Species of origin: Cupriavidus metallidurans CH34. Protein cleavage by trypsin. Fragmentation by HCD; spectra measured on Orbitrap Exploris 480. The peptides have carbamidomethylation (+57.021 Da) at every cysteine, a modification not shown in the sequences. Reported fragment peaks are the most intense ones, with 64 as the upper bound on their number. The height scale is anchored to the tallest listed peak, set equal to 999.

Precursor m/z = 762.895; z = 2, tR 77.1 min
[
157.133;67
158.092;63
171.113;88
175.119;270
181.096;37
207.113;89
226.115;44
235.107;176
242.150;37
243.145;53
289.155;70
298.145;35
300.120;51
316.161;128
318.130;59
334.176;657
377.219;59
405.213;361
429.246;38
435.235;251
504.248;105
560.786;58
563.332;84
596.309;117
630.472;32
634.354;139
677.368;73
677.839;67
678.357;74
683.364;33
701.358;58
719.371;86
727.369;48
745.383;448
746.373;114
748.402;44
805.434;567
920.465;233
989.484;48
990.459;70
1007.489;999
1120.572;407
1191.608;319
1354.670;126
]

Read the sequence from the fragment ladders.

For precursor m/z 762.895 and charge 2+: neutral mass 1523.775 Da.

Stepping through the y ions from the C-terminus, beginning from water plus a proton (19.018):
y1 175.119: +156.101 = R
y3 435.235: +260.116 = maybe L/I + M(+15.99), or P + Y; order not shown
y4 563.332: +128.097 = K
y5 677.368: +114.036 = N
y6 748.402: +71.034 = A
y7 805.434: +57.032 = G
y8 920.465: +115.031 = D
y9 1007.489: +87.024 = S
y10 1120.572: +113.083 = L/I
y11 1191.608: +71.036 = A
y12 1354.670: +163.062 = Y
Last y -> MH+ (whole peptide): 170.11 = maybe A + V, or G + L/I; order not shown

Start at 1.007 (a proton) and follow the b series from the N-terminus:
b2 171.113: +170.106 = maybe A + V, or G + L/I; order not shown
b3 334.176: +163.063 = Y
b4 405.213: +71.037 = A

So far the sequence reads <gap 170.106>YALSDGANK<gap 260.116>R, with masses in place of the unread parts. Read L as L or I.

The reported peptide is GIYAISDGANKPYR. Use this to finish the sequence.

- GI: calculated 170.106, observed 170.106
- PY: calculated 260.116, observed 260.116
The peptide's calculated mass is 1523.773 Da.

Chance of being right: 99%
Peak assignments: y1-NH3 at 158.092; b2 at 171.113; y1 at 175.119; YA-CO internal at 207.113; YA internal at 235.107; NK internal at 243.145; b3-H2O at 316.161; b3 at 334.176; a4 at 377.219; b4 at 405.213; y3 at 435.235; y9++ at 504.248; y10++ at 560.786; y4 at 563.332; y11++ at 596.309; y5 at 677.368; y12++ at 677.839; y6 at 748.402; y7 at 805.434; y8 at 920.465; y9-H2O at 989.484; y9-NH3 at 990.459; y9 at 1007.489; y10 at 1120.572; y11 at 1191.608; y12 at 1354.670